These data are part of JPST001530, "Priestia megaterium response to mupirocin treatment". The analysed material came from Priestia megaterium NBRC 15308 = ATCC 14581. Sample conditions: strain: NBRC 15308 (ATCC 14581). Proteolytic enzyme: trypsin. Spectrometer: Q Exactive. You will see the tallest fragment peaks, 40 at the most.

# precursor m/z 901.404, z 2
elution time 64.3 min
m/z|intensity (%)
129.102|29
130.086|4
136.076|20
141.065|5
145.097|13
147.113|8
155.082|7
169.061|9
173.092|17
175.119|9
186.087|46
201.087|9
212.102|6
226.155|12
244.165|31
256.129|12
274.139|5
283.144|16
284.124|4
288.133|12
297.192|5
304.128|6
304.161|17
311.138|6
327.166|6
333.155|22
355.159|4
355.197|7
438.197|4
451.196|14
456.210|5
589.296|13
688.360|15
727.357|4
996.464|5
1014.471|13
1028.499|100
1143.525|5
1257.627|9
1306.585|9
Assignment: ANFYYDPNEVGVEER
Confidence: 99%
Close rivals: none
Modified residues: none
Elemental formula: C80H112N20O28
Monoisotopic mass: 1800.7955 Da
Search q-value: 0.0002
Protein match: Tetratricopeptide (TPR) repeat family protein (BG04_2590, A0A0B6A8Q8)
Location: 575-589
Taxon: Priestia megaterium
Precursor neutral mass: 1800.793 Da
Residues the ladder does not order: A1-N2, P7-E9, G11-E13
Interpreted peaks:
ion	m/z
y1	175.12
y2	304.16
y5	589.30
y6	688.36
y9	1028.50
y10	1143.53
y11	1306.59
b2	186.09
b3	333.16
b2-NH3	169.06
int. PN	212.10
int. FY-CO	283.14
int. FY	311.14
immonium Y	136.08